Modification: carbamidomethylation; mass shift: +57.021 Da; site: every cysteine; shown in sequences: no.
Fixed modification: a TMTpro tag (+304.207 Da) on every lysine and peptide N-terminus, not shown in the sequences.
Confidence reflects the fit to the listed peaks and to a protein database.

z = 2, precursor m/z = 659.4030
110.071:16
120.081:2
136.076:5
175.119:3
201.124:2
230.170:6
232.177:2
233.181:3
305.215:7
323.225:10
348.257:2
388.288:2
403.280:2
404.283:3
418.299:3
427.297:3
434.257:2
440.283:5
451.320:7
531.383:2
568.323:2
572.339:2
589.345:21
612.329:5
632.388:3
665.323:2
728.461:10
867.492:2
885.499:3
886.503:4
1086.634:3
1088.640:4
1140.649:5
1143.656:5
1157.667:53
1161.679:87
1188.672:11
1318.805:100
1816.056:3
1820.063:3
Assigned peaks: none
Top candidate: no peptide assigned

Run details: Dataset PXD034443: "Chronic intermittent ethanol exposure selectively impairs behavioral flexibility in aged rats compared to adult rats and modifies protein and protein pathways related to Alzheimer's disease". This one is from Rattus norvegicus. Conditions of this sample: material: hippocampus; time: aged (70 weeks old at start); tmt mix: ethanol gavage and water gavage rats; fraction: 7. Proteins were digested with trypsin. Source instrument: Q Exactive HF.